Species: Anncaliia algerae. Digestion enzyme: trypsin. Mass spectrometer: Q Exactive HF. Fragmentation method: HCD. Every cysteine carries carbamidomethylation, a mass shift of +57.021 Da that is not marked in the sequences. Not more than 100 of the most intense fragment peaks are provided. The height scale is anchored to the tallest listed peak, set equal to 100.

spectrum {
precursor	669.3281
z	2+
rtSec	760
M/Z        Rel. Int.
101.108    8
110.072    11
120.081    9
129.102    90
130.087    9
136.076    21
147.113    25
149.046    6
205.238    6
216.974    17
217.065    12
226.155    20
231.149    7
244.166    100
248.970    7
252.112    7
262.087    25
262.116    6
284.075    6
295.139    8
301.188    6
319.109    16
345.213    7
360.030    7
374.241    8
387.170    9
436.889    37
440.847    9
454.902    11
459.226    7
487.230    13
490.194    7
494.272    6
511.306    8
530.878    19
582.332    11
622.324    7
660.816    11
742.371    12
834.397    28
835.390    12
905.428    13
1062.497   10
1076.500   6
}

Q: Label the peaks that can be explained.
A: 147.11: y1 | 244.17: y2 | 345.21: y3 | 622.32: y5 | 834.40: y7 | 1062.50: y9 | 129.10: y1-H2O | 130.09: y1-NH3 | 226.16: y2-H2O | 487.23: b4-NH3 | 101.11: a1 | 660.82: prec-NH3++ | 490.19: PDNY internal | 120.08: immonium F | 136.08: immonium Y

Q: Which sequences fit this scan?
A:
  KFNNPDNYTPK, probability 0.99

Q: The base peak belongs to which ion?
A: m/z 244.166 is due to y2, that is, the last 2 residues (PK), charge 1+.

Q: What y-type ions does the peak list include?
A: y1, y2, y3, y5, y7 and y9.

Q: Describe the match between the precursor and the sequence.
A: m/z (calc) = 669.3279; error = +0.4 ppm.

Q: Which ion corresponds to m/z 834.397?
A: For m/z 834.397, the assignment is y7: the last 7 residues (PDNYTPK), charge 1+.